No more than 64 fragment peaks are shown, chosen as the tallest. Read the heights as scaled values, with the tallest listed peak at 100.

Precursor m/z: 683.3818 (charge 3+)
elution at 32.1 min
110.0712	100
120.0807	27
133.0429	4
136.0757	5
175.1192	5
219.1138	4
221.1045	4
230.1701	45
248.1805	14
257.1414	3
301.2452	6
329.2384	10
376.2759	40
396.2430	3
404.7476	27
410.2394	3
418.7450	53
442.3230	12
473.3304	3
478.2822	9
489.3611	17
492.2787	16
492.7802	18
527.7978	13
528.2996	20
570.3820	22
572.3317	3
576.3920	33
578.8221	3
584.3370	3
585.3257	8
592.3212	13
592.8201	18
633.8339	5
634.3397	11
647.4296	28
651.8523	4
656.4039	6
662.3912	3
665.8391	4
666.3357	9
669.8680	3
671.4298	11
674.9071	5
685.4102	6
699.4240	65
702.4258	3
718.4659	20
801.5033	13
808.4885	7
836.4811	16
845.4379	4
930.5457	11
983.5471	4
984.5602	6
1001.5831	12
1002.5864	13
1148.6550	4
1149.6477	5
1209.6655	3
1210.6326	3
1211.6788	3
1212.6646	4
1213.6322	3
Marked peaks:
| m/z | ion |
|---|---|
| 110.0712 | immonium H |
| 699.4240 | b4 |
| 418.7450 | b5^2+ |
| 230.1701 | tag ion |
| 376.2759 | y1 |
| 576.3920 | y3 |
| 647.4296 | y4 |
| 120.0807 | immonium F |
| 570.3820 | b3 |
| 718.4659 | y5 |
| 592.8201 | b8^2+ isotope |
| 492.7802 | b6^2+ isotope |
| 489.3611 | y2 |
| 492.2787 | b6^2+ |
| 836.4811 | b5 |
| 1002.5864 | y8-64 isotope |
| 801.5033 | y6-64 |
| 527.7978 | b7^2+ |
| 592.3212 | b8^2+ |
| 442.3230 | b2 |
| 1001.5831 | y8-64 |
| 671.4298 | a4 |
| 930.5457 | y7-64 |
| 329.2384 | b1 |
| 808.4885 | a5 |
| 301.2452 | a1 |
| 983.5471 | b6 |
| 219.1138 | internal FA |
| 1148.6550 | y9-64 |
| 665.8391 | b9^2+ |
Matches:
1. [TMT6plex]-VIQEHFAEM[Oxidation]AASLK[TMT6plex], probability 99%
Mods: a TMT 6/10/11-plex tag on the N-terminus, oxidation on M9 and a TMT 6/10/11-plex tag on K14; Elemental formula: C86[13C]8H152N20[15N]2O26S; Monoisotopic mass: 2047.1178 Da; Mass error: +2.8 ppm; Matched intensity: 76%; Protein: Collagen alpha-1(IX) chain (COL9A1, P20849); Location: 769-782; Taxon: Homo sapiens; Order not shown by the fragments: none

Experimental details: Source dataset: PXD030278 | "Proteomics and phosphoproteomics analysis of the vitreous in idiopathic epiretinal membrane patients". The sample was sourced from Homo sapiens. The sample: material: vitreous humor. Protease for the digest: trypsin. Instrument used: Orbitrap Exploris 480. Fragmentation used: HCD.